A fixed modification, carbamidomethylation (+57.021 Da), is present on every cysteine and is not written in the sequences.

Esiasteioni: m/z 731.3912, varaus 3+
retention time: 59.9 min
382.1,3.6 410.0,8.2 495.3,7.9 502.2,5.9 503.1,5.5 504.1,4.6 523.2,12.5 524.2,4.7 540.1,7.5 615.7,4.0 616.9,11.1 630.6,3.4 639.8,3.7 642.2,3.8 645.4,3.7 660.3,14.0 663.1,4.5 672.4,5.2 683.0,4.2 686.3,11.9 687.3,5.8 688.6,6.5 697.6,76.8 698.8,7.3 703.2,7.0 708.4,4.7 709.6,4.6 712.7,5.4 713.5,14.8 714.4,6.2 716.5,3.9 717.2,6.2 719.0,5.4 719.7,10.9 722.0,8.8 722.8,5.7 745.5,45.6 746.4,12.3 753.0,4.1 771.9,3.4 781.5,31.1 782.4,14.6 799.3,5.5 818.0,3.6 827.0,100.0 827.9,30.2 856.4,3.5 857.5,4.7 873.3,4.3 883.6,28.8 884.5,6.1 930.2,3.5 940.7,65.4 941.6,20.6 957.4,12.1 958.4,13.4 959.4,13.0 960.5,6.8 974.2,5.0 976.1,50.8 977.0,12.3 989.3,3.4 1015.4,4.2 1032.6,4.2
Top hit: AGLANLYGISGSVNVTGDEVKK (99%)
Precursor error: +1.5 ppm; Intensity explained: 45%; Neutral mass: 2191.152 Da; Residues the ladder does not order: A1-G2, G8-I9, G11-K22
Peak assignments:
382.1,3.6 [unknown] 410.0,8.2 [unknown] 495.3,7.9 [unknown] 502.2,5.9 [unknown] 503.1,5.5 [unknown] 504.1,4.6 [unknown] 523.2,12.5 [b6-NH3] 524.2,4.7 [b6-NH3 M+1] 540.1,7.5 [unknown] 615.7,4.0 [unknown] 616.9,11.1 [y12^2] 630.6,3.4 [unknown] 639.8,3.7 [unknown] 642.2,3.8 [unknown] 645.4,3.7 [unknown] 660.3,14.0 [y13^2] 663.1,4.5 [unknown] 672.4,5.2 [unknown] 683.0,4.2 [unknown] 686.3,11.9 [b7-NH3] 687.3,5.8 [b7-NH3 M+1] 688.6,6.5 [unknown] 697.6,76.8 [unknown] 698.8,7.3 [unknown] 703.2,7.0 [b7] 708.4,4.7 [unknown] 709.6,4.6 [unknown] 712.7,5.4 [unknown] 713.5,14.8 [unknown] 714.4,6.2 [unknown] 716.5,3.9 [unknown] 717.2,6.2 [unknown] 719.0,5.4 [unknown] 719.7,10.9 [unknown] 722.0,8.8 [unknown] 722.8,5.7 [unknown] 745.5,45.6 [y15^2] 746.4,12.3 [unknown] 753.0,4.1 [unknown] 771.9,3.4 [unknown] 781.5,31.1 [unknown] 782.4,14.6 [unknown] 799.3,5.5 [unknown] 818.0,3.6 [unknown] 827.0,100.0 [y16^2] 827.9,30.2 [unknown] 856.4,3.5 [unknown] 857.5,4.7 [y8-H2O] 873.3,4.3 [unknown] 883.6,28.8 [y17^2] 884.5,6.1 [unknown] 930.2,3.5 [unknown] 940.7,65.4 [y18^2] 941.6,20.6 [unknown] 957.4,12.1 [unknown] 958.4,13.4 [unknown] 959.4,13.0 [unknown] 960.5,6.8 [unknown] 974.2,5.0 [unknown] 976.1,50.8 [y19^2] 977.0,12.3 [unknown] 989.3,3.4 [unknown] 1015.4,4.2 [unknown] 1032.6,4.2 [y20^2]

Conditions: Digest: trypsin. These are CID spectra. The fragment scans are low resolution (about ±0.5 m/z).